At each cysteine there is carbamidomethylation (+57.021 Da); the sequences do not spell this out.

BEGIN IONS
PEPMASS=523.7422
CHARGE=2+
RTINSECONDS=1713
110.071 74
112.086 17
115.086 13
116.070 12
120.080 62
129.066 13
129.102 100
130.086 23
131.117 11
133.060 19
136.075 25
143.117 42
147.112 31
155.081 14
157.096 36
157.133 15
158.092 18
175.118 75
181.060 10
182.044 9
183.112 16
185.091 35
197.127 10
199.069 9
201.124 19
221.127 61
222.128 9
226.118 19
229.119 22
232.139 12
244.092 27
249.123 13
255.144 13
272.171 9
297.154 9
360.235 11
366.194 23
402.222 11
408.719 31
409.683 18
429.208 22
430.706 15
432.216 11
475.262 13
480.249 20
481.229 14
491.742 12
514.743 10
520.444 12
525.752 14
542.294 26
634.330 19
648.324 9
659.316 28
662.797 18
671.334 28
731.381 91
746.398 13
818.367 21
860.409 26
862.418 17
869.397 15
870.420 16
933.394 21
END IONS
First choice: LDM[+15.9949]EID[-18.0106]GQK
Probability: 0.75
Observed mass: 1045.470 Da
Ion assignments: 129.102 y1-18, 147.112 y1, 671.334 y6, 542.294 y5, 130.086 y1-17, 429.208 y4, 229.119 b2, 933.394 y8, 818.367 y7, 201.124 a2, 409.683 y7^2, 869.397 y8-64, 491.742 precursor-64^2, 514.743 precursor-18^2

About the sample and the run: The sample material stems from Homo sapiens. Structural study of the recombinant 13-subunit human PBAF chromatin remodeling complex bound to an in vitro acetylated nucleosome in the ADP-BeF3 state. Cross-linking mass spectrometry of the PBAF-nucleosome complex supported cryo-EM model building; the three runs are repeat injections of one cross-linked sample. Experimental condition: strain: Expi293F; material: purified recombinant PBAF complex bound to acetylated nucleosome; treatment: DSS cross-linking with ADP-BeF3. The proteins had been digested by trypsin. How were the spectra acquired? On Q Exactive, using HCD.